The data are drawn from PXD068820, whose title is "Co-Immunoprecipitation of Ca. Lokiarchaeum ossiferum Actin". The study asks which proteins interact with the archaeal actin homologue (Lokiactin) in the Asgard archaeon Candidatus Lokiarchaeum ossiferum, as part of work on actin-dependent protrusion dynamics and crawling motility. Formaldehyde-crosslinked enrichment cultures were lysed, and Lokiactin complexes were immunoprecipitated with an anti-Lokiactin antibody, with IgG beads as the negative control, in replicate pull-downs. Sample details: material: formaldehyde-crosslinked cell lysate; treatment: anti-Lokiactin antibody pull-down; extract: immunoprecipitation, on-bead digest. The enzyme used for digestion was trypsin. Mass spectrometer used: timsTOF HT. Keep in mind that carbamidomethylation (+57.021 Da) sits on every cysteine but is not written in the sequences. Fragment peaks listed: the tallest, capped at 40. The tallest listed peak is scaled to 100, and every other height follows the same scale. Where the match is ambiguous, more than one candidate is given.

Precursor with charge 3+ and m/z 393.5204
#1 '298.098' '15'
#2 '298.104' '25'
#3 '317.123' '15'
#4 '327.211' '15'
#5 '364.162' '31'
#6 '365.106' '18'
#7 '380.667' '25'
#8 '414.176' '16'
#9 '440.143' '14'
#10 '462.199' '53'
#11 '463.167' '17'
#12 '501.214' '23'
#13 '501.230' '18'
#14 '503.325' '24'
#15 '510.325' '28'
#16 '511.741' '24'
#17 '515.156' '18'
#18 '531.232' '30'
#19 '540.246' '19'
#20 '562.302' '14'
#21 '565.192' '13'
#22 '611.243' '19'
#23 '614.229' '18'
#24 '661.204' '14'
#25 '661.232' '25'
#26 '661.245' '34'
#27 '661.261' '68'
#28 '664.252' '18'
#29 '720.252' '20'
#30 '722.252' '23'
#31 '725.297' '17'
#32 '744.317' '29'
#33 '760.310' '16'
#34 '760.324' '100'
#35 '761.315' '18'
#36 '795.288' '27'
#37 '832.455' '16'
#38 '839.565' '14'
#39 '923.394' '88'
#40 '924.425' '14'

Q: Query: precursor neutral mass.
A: Evaluating 3 × (m/z − 1.00728) gives 1177.539 Da.

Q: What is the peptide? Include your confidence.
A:
  VGVYVCHCGK - 99%

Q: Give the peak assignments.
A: y6 (760.324), y7 (923.394), y5 (661.261), y7^2+ (462.199), y3 (364.162), y6^2+ (380.667), y8^2+ (511.741), y9^2+ (540.246), y4 (501.230), int(CHCG) (515.156), int(CH) (298.098)

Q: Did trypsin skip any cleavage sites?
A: None were missed.

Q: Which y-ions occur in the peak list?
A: y3, y4, y5, y6, y7, y8 and y9.

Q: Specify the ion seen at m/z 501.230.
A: The ion y4 gives the peak at m/z 501.230; it corresponds to the last 4 residues (HCGK), charge 1+.